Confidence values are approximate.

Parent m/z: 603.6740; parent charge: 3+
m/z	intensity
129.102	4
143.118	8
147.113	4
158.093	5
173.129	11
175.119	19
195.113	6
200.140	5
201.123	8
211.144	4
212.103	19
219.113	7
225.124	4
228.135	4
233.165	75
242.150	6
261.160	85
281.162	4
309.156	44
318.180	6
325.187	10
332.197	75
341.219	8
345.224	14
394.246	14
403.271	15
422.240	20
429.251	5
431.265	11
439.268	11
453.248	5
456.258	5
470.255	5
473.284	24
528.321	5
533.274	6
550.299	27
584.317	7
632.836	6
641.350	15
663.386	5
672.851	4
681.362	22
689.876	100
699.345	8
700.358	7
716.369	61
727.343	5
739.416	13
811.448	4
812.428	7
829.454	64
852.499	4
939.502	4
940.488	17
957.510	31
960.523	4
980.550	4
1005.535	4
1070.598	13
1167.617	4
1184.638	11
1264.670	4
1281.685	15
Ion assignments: y1 +R 175.12; y3 +GL 345.22; y4 +Q 473.28; y6 +NE 716.37; y7 +L 829.45; y8 +Q 957.51; y9 +L 1070.60; y10 +N 1184.64; y11 +P 1281.69; y11^2+ 641.35; y12^2+ +P 689.88; b2 +LF 261.16; b3 +A 332.20; b4 +V 431.27; b5 +P 528.32; b7 +PN 739.42; b8 +L 852.50; b9 +Q 980.55; y1-NH3 158.09; y4-NH3 456.26; y5-H2O 584.32; y6-NH3 699.35; y7-H2O 811.45; y7-NH3 812.43; y8-H2O 939.50; y8-NH3 940.49; y8-H2O^2+ 470.26; y10-NH3 1167.62; y11-NH3 1264.67; y11-NH3^2+ 632.84; y12-NH3^2+ 681.36; a2 233.17; a4 403.27; int(PP) 195.11; int(NL-CO) 200.14; int(PN) 212.10; int(FA) 219.11; int(NL) 228.14; int(LQ) 242.15; int(PPN) 309.16; int(FAV) 318.18; int(PNL) 325.19; int(PPNL) 422.24; int(PNLQ) 453.25; int(PPNLQ) 550.30; int(PPNLQL) 663.39
Candidate peptides:
  LFAVPPNLQLNEQGLR: 99%
Elemental formula: C82H133N23O23; Monoisotopic mass: 1807.9945 Da; Precursor error: +3.1 ppm; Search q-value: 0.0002; Precursor neutral mass: 1808.000 Da; Residues the ladder does not order: L1-F2, N11-E12, G14-L15

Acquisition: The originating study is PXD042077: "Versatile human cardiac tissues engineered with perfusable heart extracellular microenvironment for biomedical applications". The sample is from Sus scrofa domesticus. Decellularized porcine heart extracellular matrix (HEM) hydrogel, used as a scaffold for engineered human cardiac tissues, was profiled by bottom-up proteomics. The design tests reproducibility across production batches from one donor (A#1–A#3) and across different donor hearts (A, B, C). Porcine hearts decellularized and processed to ECM hydrogel; bottom-up proteomics digestion; LC-MS/MS on Q Exactive HF. Sample details: material: decellularized heart extracellular matrix hydrogel. The peptides come from proteins digested with trypsin. Instrument: Q Exactive HF (fragmentation by HCD).